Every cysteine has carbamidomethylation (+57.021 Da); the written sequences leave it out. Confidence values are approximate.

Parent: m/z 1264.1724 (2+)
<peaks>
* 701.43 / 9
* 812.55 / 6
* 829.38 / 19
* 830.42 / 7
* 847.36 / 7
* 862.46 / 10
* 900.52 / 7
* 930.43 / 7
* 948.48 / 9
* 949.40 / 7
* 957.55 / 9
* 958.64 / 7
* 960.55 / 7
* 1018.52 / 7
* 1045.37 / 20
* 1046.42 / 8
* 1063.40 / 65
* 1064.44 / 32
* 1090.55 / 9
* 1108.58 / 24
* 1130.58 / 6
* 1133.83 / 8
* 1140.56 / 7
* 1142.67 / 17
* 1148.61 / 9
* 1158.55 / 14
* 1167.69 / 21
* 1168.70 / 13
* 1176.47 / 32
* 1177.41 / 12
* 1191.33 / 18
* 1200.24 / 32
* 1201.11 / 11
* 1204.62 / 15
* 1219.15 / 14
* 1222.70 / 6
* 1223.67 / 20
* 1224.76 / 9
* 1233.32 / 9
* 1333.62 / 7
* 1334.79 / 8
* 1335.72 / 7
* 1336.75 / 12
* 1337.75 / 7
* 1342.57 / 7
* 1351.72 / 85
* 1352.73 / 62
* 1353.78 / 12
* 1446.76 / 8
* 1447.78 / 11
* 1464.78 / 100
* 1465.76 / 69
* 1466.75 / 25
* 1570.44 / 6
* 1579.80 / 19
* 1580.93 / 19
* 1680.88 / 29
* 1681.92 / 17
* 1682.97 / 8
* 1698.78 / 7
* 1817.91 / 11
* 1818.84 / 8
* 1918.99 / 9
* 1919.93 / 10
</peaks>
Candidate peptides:
1. FTCTVTHTDLPSPLKQTISRPK (confidence 99%)
Modifications: only the fixed ones; Calculated mass: 2526.3264 Da; Precursor mass error: +1.5 ppm; Share of listed intensity explained: 73%; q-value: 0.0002; Neutral mass: 2526.330 Da; Residues whose order the peaks leave open: F1-T2, C3-V5, P11-S12, P13-L14, T17-R20, P21-K22
Fragment matches:
* 701.43 = y6
* 829.38 = y7
* 830.42 = y7 13C
* 847.36 = b7
* 900.52 = y16-H2O++
* 930.43 = b8-H2O
* 948.48 = b8
* 949.40 = b8 13C
* 957.55 = y8
* 1045.37 = b9-H2O
* 1046.42 = b9-H2O 13C
* 1063.40 = b9
* 1064.44 = b9 13C
* 1140.56 = y20++
* 1142.67 = b20++
* 1158.55 = b10-H2O
* 1167.69 = y10
* 1168.70 = y10 13C
* 1176.47 = b10
* 1177.41 = b10 13C
* 1333.62 = y12-H2O
* 1334.79 = y12-NH3
* 1335.72 = y12-NH3 13C
* 1342.57 = b12-H2O
* 1351.72 = y12
* 1352.73 = y12 13C
* 1446.76 = y13-H2O
* 1447.78 = y13-NH3
* 1464.78 = y13
* 1465.76 = y13 13C
* 1579.80 = y14
* 1580.93 = y14 13C
* 1680.88 = y15
* 1681.92 = y15 13C
* 1698.78 = b15
* 1817.91 = y16
* 1818.84 = y16 13C
* 1918.99 = y17
* 1919.93 = y17 13C

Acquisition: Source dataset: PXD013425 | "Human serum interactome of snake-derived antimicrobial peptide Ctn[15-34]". The biological source of the sample is Homo sapiens. Enzymatic digestion was performed using trypsin. How were the spectra acquired? On LTQ Orbitrap Velos, using CID. MS2 resolution: low (0.5 m/z tolerance).